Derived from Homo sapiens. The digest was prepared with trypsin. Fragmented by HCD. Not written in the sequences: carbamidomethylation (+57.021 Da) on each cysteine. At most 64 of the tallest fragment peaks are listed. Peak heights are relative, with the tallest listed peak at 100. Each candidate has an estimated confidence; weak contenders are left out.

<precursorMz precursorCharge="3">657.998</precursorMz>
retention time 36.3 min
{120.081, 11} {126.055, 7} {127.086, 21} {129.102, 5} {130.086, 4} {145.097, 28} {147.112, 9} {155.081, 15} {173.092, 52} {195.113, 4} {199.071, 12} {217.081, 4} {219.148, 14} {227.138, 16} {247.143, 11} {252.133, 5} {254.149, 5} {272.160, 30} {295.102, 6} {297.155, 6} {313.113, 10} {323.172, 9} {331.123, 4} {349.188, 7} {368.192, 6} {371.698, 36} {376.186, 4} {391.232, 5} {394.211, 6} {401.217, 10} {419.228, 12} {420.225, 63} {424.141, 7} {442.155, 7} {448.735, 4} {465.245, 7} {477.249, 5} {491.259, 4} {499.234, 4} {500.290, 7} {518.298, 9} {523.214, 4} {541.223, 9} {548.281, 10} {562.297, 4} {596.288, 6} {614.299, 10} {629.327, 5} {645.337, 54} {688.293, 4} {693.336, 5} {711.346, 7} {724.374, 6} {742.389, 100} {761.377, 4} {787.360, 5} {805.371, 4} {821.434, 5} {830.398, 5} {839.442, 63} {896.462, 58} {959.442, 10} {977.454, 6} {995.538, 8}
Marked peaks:
147.112  y1
349.188  y3
477.249  y4
548.281  y5
645.337  y6
323.172  y6++
742.389  y7
371.698  y7++
839.442  y8
420.225  y8++
896.462  y9
448.735  y9++
995.538  y10
173.092  b2
272.160  b3
419.228  b4
518.298  b5
761.377  b8
977.454  b10
129.102  y1-H2O
130.086  y1-NH3
155.081  b2-H2O
254.149  b3-H2O
401.217  b4-H2O
500.290  b5-H2O
629.327  b6-H2O
830.398  b9-H2O
959.442  b10-H2O
145.097  a2
391.232  a4
195.113  internal PP
199.071  internal SE-H2O
217.081  internal SE
219.148  internal VF-CO
247.143  internal VF
252.133  internal GPP
297.155  internal PAQ
331.123  internal EGGS
368.192  internal PAQA
376.186  internal FVE
465.245  internal PPAQA
491.259  internal PPPAQ
499.234  internal PAQAM
562.297  internal PPPAQA
596.288  internal PPAQAM
120.081  imm(F)
Sequence: TAVFVEGGSEVGPPPAQAMK
Probability: 0.99
Competing matches: none found
Formula: C87H138N22O28S
Calculated mass: 1970.9772 Da
Matched intensity: 84%
Organism: Homo sapiens
Order not shown by the fragments: T1-A2, E6-G8, S9-E10, A18-M19